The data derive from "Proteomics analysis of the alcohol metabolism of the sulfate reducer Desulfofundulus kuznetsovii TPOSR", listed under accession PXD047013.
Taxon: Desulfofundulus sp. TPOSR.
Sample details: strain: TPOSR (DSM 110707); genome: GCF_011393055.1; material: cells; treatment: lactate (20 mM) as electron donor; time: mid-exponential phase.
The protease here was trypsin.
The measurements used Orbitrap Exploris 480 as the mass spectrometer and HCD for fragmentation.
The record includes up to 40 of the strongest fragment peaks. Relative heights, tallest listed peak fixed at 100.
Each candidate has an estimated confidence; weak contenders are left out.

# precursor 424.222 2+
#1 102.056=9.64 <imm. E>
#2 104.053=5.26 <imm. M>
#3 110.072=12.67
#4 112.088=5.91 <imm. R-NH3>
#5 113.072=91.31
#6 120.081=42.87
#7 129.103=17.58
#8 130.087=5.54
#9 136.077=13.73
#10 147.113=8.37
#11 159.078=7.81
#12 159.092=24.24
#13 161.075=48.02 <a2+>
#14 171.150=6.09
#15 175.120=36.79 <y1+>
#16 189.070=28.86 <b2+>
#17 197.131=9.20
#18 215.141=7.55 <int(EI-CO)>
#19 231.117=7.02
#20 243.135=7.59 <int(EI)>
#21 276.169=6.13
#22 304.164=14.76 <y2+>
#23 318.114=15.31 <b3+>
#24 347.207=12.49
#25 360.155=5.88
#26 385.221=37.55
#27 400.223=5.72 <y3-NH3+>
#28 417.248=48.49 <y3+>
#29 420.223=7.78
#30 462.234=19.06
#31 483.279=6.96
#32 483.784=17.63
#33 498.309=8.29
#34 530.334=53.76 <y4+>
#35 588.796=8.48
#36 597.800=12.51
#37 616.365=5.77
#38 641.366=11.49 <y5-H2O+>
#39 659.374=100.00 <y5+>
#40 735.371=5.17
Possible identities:
* GMEILER (prob. 99%)
PTMs: none
Elemental formula: C35H62N10O12S
Calculated mass: 846.4269 Da
Share of listed intensity explained: 50%
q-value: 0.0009
From protein: Polysaccharide pyruvyl transferase CsaB (SAMN02745219_02175, A0A1M6I1L0)
Location: 183-189
Observed mass: 846.429 Da
Order not fixed by the main ion series: G1-M2